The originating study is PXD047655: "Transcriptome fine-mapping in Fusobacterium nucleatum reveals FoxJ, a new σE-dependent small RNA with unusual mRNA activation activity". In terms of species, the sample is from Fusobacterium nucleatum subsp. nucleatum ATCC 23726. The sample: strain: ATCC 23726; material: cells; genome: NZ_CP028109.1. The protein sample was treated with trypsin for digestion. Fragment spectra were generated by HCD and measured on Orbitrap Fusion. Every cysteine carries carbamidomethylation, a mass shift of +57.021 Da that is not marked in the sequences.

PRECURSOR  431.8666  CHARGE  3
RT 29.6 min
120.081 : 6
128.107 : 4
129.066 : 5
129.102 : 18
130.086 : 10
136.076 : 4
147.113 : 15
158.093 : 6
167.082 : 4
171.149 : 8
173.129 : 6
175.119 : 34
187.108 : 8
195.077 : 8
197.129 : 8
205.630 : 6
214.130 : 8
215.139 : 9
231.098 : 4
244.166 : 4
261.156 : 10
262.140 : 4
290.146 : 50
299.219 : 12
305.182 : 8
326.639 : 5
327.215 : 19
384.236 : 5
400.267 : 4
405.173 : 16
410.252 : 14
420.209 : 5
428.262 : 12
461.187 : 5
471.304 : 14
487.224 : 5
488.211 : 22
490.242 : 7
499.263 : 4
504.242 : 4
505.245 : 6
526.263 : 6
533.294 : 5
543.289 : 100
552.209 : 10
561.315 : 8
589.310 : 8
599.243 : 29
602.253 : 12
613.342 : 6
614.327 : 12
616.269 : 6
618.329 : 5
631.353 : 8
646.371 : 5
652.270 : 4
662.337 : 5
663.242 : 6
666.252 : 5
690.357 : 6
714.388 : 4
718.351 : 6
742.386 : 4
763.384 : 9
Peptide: RGLTDAQM(ox)DDR
Probability correct: 0.99
Runners-up: none found
PTMs: oxidation on M8
Molecular formula: C49H84N18O21S
Monoisotopic mass: 1292.5779 Da
Precursor error: +0.0 ppm
Share of listed intensity explained: 55%
Cleavages seen: 9 of 10
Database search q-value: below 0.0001
Measured neutral mass: 1292.578 Da
Residues the ladder does not order: R1-G2
Explained peaks: 175.119 [y_1]; 290.146 [y_2]; 405.173 [y_3]; 552.209 [y_4]; 214.130 [b_2]; 327.215 [b_3]; 428.262 [b_4]; 543.289 [b_5]; 614.327 [b_6]; 742.386 [b_7]; 158.093 [y_1-NH3]; 488.211 [y_4-CH4SO]; 616.269 [y_5-CH4SO]; 663.242 [y_5-NH3]; 410.252 [b_4-H2O]; 205.630 [b_4-H2O++]; 526.263 [b_5-NH3]; 299.219 [a_3]; 400.267 [a_4]; 714.388 [a_7]; 197.129 [int LT-H2O]; 215.139 [int LT]